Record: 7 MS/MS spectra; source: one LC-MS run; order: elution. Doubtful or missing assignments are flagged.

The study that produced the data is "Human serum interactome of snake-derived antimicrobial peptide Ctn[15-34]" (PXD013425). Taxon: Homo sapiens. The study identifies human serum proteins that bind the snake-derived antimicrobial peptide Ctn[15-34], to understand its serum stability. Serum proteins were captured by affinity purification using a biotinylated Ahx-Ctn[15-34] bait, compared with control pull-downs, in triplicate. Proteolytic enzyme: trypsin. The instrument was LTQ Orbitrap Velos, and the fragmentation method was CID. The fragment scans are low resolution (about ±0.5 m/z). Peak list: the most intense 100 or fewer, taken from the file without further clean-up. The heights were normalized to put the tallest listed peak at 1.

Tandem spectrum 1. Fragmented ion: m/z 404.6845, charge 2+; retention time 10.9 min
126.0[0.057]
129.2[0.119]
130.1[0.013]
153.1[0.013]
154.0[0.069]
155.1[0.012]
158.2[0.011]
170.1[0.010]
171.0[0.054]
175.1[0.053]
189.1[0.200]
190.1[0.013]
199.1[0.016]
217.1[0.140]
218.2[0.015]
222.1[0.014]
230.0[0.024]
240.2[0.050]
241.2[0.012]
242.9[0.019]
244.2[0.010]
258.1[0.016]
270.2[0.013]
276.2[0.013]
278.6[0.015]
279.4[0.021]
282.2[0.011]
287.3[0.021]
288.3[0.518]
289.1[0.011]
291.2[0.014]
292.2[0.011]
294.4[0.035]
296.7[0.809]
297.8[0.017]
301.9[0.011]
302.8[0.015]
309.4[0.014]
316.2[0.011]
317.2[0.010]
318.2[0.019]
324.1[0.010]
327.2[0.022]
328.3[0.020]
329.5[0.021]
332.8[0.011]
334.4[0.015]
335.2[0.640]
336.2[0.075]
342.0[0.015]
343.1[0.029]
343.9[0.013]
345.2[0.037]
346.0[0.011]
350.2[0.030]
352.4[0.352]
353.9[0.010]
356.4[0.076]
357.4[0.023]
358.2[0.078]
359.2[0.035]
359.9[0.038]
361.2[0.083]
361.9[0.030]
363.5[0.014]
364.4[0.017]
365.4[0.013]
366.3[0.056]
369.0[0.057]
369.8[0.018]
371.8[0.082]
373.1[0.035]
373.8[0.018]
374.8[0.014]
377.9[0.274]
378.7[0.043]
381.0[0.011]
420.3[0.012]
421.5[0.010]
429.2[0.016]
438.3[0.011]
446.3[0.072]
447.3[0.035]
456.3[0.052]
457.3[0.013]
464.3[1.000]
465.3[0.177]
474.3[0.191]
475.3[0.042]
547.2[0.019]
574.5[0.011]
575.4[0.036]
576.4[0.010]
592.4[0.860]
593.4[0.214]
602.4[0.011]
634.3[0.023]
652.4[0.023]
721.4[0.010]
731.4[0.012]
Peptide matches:
* SSC(+57.02)EGIR, probability 0.98
PTMs: carbamidomethylation on C3
Chemical formula: C30H53N11O13S
Assigned peaks: 288.3: y2 | 345.2: y3 | 474.3: y4 | 361.2: y6^2 | 335.2: b3 | 464.3: b4 | 456.3: y4-H2O | 352.4: y6-H2O^2 | 446.3: b4-H2O | 465.3: b4 13C | 475.3: y4 13C

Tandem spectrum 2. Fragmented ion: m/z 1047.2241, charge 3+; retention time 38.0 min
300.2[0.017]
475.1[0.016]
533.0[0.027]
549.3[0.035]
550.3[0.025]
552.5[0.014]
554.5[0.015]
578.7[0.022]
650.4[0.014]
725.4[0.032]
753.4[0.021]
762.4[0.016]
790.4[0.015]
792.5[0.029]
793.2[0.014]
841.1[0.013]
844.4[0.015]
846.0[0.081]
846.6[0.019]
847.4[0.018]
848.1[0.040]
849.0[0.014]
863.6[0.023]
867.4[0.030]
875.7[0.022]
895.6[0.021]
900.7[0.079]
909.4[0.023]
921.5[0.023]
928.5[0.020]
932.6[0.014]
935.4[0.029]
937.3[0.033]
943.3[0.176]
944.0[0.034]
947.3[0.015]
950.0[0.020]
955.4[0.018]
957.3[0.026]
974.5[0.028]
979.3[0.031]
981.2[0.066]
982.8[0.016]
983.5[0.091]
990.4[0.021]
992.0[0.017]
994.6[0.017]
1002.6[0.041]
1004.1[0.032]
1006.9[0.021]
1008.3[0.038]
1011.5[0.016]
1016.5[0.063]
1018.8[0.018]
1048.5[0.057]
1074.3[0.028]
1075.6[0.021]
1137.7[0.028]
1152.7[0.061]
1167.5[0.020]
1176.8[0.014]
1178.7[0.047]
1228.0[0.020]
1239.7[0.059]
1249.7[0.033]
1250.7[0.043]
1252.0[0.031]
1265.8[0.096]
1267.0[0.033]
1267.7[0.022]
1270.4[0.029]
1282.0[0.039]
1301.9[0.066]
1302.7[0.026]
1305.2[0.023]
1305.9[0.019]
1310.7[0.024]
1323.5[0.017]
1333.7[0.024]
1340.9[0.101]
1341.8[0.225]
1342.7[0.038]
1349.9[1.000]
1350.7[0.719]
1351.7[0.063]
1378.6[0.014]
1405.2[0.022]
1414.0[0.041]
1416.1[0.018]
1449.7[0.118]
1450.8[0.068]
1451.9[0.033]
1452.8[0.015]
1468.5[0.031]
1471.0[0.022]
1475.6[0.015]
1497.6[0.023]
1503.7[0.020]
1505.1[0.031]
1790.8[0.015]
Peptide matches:
* VTIKPAPETEKRPQDAKNTMILEIC(+57.02)TR, probability 0.99
PTMs: carbamidomethylation on C25
Chemical formula: C134H231N39O43S2
Assigned peaks: 549.3: y4 | 1250.7: y10 | 1449.7: y12 | 725.4: y12^2 | 895.6: y15^2 | 1152.7: y19^2 | 1265.8: y21^2 | 1349.9: y23^2 | 1414.0: y24^2 | 943.3: y24^3 | 846.0: b15^2 | 1002.6: b18^2 | 1340.9: y23-H2O^2 | 1333.7: b12-NH3 | 983.5: b26-H2O^3 or b26-NH3^3 | 1450.8: y12 13C

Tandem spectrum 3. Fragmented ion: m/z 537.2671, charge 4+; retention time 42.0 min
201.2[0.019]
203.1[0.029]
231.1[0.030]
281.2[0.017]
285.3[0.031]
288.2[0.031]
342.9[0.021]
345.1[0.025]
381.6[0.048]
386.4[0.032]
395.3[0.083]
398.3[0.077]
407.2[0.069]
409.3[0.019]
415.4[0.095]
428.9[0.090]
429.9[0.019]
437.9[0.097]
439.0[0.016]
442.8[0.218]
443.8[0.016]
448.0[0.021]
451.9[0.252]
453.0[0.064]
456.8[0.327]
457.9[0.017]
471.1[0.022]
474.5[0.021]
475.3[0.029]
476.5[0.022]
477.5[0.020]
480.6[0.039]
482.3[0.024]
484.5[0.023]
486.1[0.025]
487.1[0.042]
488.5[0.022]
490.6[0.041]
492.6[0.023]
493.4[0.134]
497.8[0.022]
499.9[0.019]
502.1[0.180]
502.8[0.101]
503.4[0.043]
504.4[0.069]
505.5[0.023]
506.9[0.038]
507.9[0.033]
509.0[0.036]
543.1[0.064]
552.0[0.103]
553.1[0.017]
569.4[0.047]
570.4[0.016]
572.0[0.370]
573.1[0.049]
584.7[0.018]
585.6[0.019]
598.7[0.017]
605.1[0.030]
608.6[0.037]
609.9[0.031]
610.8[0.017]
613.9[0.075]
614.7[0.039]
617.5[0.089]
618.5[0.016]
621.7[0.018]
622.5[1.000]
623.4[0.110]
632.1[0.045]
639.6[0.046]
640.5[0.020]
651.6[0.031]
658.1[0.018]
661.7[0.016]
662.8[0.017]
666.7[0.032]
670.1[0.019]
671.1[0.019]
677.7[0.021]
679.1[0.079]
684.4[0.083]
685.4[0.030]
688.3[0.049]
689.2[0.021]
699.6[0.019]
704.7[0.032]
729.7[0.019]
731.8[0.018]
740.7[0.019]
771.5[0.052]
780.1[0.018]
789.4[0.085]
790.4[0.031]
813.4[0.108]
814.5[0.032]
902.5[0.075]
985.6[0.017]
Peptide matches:
* (-17.03)-QSSAVSTSGNLNGGIAAGSSGKGR, probability 0.40
* EQM(+15.99)FAAQEMFKTANKVTR, probability 0.15
The evidence is split between these peptides.
Assigned peaks, assuming the first: 504.4: y5 | 902.5: b10 | 451.9: b10^2 | 622.5: b14^2 | 505.5: y5 13C

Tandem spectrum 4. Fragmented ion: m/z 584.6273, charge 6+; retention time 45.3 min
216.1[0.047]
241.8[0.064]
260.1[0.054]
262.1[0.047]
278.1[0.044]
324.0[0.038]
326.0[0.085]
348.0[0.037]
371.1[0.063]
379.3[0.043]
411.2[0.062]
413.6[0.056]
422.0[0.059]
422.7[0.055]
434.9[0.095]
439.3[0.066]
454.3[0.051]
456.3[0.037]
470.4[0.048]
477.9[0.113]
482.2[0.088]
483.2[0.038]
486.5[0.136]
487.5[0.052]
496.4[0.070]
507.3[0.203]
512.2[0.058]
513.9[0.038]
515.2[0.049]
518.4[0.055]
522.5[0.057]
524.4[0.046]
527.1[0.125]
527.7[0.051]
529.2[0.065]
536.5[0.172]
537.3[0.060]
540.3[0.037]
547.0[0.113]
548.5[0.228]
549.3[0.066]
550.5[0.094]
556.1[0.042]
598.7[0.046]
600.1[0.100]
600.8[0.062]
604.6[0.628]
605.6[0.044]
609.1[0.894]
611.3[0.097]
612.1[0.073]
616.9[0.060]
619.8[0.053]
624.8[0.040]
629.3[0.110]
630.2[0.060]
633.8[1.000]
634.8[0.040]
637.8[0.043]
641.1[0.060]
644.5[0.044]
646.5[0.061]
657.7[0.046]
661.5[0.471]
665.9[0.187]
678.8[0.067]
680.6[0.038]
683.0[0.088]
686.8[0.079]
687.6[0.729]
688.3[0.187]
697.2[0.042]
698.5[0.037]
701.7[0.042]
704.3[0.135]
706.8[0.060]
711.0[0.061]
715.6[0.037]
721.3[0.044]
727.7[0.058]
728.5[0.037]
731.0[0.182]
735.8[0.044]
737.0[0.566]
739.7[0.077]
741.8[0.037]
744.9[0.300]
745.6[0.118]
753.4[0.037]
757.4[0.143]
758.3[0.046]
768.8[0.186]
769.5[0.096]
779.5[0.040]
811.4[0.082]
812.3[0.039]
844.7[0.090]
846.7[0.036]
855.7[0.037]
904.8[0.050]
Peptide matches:
* IHSGSFQSQVELSNDQEKAHLDIAGSLEGHLR, probability 0.99
PTMs: none
Chemical formula: C149H236N46O52
Assigned peaks: 611.3: y5 | 811.4: y7 | 434.9: y8^2 | 527.1: y10^2 | 744.9: y14^2 | 731.0: y20^3 | 768.8: y21^3 | 629.3: b6 | 757.4: b7 | 536.5: b10^2 | 482.2: b5 or y4 | 844.7: y23^3 or b8 | 630.2: b6 13C | 758.3: b7 13C | 812.3: y7 13C

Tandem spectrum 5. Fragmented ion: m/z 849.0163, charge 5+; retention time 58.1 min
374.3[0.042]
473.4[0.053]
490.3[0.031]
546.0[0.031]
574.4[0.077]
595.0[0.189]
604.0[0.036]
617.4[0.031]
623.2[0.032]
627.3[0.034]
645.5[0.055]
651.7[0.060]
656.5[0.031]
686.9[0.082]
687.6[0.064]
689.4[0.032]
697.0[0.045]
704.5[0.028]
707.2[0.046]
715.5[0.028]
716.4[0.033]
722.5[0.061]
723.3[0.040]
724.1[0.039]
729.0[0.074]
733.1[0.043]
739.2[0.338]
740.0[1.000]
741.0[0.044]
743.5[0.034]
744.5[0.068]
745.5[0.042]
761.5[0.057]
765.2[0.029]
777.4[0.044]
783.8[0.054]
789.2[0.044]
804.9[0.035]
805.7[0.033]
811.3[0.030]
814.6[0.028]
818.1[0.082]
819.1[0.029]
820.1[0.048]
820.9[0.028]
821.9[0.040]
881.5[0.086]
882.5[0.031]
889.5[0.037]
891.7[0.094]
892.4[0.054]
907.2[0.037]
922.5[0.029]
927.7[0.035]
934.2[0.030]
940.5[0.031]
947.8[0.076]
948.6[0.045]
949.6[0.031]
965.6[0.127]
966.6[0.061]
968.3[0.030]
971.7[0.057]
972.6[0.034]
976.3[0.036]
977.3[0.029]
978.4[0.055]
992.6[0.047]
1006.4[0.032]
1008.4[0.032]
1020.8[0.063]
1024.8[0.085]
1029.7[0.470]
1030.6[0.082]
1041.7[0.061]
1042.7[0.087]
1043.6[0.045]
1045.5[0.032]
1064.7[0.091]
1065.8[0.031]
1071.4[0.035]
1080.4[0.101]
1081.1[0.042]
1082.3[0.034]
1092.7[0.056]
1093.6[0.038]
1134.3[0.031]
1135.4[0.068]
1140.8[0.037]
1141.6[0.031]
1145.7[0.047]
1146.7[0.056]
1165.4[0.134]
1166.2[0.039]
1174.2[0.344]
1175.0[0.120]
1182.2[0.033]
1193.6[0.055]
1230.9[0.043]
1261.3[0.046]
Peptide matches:
* LKHLIVTPSGC(+57.02)GEQNM(+15.99)IGMTPTVIAVHYLDETEQWEK, probability 0.95
PTMs: carbamidomethylation on C11 and oxidation on M16
Chemical formula: C186H294N48O59S3
Assigned peaks: 1064.7: y8 | 739.2: y11^2 | 1080.4: y18^2 | 1174.2: y20^2 | 704.5: b6 | 818.1: b15^2 | 891.7: b16^2 | 595.0: b11-H2O^2 or b16^3 | 1029.7: y17^2 or b10-NH3 | 1165.4: y20-H2O^2 or y20-NH3^2 | 1065.8: y8 13C

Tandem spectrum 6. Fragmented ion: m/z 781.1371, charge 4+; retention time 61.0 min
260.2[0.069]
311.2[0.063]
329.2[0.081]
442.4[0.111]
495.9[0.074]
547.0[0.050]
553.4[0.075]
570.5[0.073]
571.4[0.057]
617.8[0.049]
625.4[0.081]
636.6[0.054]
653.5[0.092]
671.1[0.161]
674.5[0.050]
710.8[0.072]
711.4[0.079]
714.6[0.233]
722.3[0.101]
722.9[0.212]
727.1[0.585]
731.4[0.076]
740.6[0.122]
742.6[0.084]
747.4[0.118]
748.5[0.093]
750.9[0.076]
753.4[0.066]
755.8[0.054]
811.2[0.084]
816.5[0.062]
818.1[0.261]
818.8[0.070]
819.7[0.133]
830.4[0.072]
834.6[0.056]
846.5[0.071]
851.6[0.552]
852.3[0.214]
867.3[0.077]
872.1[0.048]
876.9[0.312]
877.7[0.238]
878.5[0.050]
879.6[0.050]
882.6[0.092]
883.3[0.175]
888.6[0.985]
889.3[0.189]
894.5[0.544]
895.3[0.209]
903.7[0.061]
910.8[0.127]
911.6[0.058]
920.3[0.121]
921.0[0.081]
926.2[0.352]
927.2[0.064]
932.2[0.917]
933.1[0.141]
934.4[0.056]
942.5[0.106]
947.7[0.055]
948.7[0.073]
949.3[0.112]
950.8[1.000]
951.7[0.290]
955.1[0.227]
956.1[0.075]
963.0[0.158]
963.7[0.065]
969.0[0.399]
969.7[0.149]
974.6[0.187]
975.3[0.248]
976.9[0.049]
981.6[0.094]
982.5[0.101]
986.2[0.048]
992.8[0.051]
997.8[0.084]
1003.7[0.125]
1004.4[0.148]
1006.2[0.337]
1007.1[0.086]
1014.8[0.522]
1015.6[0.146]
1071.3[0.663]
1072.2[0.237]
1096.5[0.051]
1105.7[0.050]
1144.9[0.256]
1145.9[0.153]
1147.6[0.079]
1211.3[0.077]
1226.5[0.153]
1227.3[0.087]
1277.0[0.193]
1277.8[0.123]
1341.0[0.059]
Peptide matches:
* LSQLQTYM(+15.99)IQFDQYIKDSYDLHDLK, probability 0.99
PTMs: oxidation on M8
Chemical formula: C141H213N33O45S
Assigned peaks: 260.2: y2 | 625.4: y5 | 740.6: y6 | 495.9: y8^2 | 1105.7: y9 | 819.7: y13^2 | 876.9: y14^2 | 950.8: y15^2 | 1014.8: y16^2 | 1071.3: y17^2 | 714.6: y17^3 | 1144.9: y18^2 | 1226.5: y19^2 | 1277.0: y20^2 | 851.6: y20^3 | 894.5: y21^3 | 932.2: y22^3 | 974.6: y23^3 | 1003.7: y24^3 | 329.2: b3 | 442.4: b4 | 570.5: b5 | 981.6: b8 | 888.6: b14^2 | 955.1: b23^3 | 722.3: y6-H2O | 311.2: b3-H2O

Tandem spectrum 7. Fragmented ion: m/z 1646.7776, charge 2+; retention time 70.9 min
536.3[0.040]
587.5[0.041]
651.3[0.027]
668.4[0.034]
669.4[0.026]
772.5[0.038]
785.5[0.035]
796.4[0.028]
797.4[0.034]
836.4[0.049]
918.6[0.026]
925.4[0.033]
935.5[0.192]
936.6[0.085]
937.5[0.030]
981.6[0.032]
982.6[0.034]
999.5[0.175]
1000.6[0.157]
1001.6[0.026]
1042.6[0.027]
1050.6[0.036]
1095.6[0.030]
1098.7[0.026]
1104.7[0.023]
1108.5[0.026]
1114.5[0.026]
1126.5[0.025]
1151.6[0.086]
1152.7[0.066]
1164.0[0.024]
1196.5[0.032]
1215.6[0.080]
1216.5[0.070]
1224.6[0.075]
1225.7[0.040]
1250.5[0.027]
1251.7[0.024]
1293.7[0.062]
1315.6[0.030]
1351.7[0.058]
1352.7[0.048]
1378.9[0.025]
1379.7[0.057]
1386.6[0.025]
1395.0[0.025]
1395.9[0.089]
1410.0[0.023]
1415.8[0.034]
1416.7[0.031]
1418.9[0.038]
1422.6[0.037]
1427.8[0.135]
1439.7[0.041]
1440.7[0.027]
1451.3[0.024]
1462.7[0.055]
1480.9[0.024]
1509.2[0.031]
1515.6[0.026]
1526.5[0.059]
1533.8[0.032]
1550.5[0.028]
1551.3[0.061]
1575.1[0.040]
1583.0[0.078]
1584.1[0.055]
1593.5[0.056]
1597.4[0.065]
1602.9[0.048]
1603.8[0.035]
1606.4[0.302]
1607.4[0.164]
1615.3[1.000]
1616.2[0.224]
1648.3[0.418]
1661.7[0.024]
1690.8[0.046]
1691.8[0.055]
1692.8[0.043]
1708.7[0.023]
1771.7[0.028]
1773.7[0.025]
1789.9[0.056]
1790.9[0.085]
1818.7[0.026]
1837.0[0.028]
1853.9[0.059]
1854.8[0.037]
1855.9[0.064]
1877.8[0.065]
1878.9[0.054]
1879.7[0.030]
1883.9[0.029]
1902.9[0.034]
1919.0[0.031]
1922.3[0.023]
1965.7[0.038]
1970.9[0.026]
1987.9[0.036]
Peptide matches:
* (-17.03)-QAKEPC(+57.02)VESLVSQYFQTVTDYGKDLM(+15.99)EK, probability 0.90
PTMs: cyclisation to pyroglutamate on the N-terminus, carbamidomethylation on C6 and oxidation on M26
Chemical formula: C144H222N34O50S2
Assigned peaks: 536.3: y4 | 651.3: y5 | 836.4: y7 | 999.5: y8 | 1114.5: y9 | 1215.6: y10 | 1415.8: y12 | 1690.8: y14 | 1853.9: y15 | 796.4: b7 | 925.4: b8 | 1224.6: b11 | 1439.7: b13 | 1602.9: b14 | 1877.8: b16 | 1108.5: b10-NH3 | 1293.7: b12-H2O | 1422.6: b13-NH3 | 1216.5: y10 13C | 1225.7: b11 13C | 1416.7: y12 13C | 1440.7: b13 13C | 1603.8: b14 13C | 1691.8: y14 13C | 1854.8: y15 13C | 1878.9: b16 13C